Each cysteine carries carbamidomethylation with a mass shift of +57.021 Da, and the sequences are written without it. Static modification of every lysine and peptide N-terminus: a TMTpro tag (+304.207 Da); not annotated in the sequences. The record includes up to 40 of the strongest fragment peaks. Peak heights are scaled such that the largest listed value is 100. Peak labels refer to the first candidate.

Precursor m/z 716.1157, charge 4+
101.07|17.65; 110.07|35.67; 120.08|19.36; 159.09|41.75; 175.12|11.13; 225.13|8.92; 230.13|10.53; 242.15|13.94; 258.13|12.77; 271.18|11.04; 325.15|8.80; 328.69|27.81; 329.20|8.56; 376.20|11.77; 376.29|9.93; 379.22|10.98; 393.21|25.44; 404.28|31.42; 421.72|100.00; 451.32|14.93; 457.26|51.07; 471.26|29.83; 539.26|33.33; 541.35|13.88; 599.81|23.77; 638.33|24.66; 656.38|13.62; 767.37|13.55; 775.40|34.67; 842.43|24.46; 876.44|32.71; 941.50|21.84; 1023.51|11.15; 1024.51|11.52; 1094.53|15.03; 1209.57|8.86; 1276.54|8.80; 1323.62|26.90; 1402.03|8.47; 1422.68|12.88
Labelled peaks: 101.07 [Imm-Q], 110.07 [Imm-H], 120.08 [Imm-F], 159.09 [Imm-W], 175.12 [y_1], 230.13 [int(WA-CO)], 242.15 [int(LQ)], 258.13 [int(WA)], 271.18 [b_2^2], 328.69 [b_3^2], 376.20 [y_4], 376.29 [a_1], 393.21 [b_4^2], 404.28 [b_1], 421.72 [b_5^2], 471.26 [b_6^2], 539.26 [y_5], 541.35 [b_2], 599.81 [b_8^2], 638.33 [y_6], 656.38 [b_3], 767.37 [y_14-NH3^2], 775.40 [y_7], 842.43 [b_5], 876.44 [y_8], 941.50 [b_6], 1023.51 [y_9], 1024.51 [y_9 iso1], 1094.53 [y_10], 1209.57 [y_11], 1323.62 [y_12], 1422.68 [y_13]
Top candidate: VHDEGVWALQVNDAFTHVYSGGR
Assignment confidence: 0.99
Molecular formula: C122[13C]7H190N34[15N]2O38
Calculated monoisotopic mass: 2860.4217 Da
Precursor error: +4.2 ppm
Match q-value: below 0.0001
From protein: WD repeat-containing protein 48 (Wdr48, Q8BH57)
Organism: Mus musculus
Measured neutral mass: 2860.434 Da
Residues the ladder does not order: W7-A8, L9-Q10, S20-G22

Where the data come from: Source species: Mus musculus. Digestion: trypsin. Instrument | Orbitrap Fusion Lumos.